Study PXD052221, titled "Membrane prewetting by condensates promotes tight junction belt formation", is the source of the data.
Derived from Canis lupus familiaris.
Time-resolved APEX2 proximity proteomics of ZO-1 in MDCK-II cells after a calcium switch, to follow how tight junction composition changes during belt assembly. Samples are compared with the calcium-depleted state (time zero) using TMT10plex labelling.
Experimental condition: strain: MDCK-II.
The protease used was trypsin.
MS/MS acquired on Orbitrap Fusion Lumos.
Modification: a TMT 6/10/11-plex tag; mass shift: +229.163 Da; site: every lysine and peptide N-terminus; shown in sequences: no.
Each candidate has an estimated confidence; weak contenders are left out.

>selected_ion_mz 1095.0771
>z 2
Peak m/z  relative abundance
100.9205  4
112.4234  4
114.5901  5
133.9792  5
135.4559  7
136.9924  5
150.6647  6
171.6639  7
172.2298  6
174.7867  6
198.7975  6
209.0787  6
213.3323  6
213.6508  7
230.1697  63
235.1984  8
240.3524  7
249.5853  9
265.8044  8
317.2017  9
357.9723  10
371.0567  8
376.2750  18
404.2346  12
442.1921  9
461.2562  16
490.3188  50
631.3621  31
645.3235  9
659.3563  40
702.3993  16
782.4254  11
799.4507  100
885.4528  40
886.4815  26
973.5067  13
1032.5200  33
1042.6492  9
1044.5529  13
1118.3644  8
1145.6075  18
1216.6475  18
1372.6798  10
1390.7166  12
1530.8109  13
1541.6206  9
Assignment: SSGPTPEFLASSPPDNK
Match confidence: high
Chemical formula: C91[13C]8H155N21[15N]2O32
Calculated monoisotopic mass: 2188.1418 Da
Precursor error: -1.0 ppm
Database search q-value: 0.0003
Assignments: {"376.2750": "y1", "490.3188": "y2", "702.3993": "y4", "799.4507": "y5", "886.4815": "y6", "973.5067": "y7", "1044.5529": "y8", "1530.8109": "y12", "317.2017": "b1", "404.2346": "b2", "461.2562": "b3", "659.3563": "b5", "885.4528": "b7", "1032.5200": "b8", "1145.6075": "b9", "1216.6475": "b10", "1390.7166": "b12", "782.4254": "y5-NH3", "631.3621": "a5", "645.3235": "int. PEFLAS", "230.1697": "whole tag"}